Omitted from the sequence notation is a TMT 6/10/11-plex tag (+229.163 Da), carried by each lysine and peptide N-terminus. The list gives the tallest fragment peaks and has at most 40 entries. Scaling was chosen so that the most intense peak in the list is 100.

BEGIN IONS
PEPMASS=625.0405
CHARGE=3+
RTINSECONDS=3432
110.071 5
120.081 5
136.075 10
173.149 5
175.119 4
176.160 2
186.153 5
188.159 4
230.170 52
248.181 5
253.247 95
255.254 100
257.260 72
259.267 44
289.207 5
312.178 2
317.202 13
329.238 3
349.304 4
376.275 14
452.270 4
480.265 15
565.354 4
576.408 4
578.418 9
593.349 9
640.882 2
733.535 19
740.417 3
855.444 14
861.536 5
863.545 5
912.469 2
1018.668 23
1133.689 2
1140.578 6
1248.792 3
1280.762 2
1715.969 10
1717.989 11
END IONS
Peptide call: SYLFDGLDKK
Probability: 99%
Elemental formula: C79[13C]12H144N15[15N]3O23
Cleavages seen: 8 of 9
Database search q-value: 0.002
Source protein: dihydropyrimidinase (KIW84_020585, A0A9D4Y6S0)
Position in protein: 514-523
Taxon: Pisum sativum
Precursor neutral mass: 1872.100 Da
Peptide ends: one end was not made by the enzyme
Order taken from the database: L7-D8
Assigned peaks:
376.275 y1
733.535 y2
1018.668 y5
1133.689 y6
1280.762 y7
640.882 y7^2+
317.202 b1
480.265 b2
593.349 b3
740.417 b4
855.444 b5
912.469 b6
1140.578 b8
289.207 a1
452.270 a2
565.354 a3
120.081 imm. F
136.075 imm. Y
230.170 intact tag

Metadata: Organism(s): Lathyrus oleraceus subsp. oleraceus. The proteins underwent trypsin digestion. MS used: Q Exactive.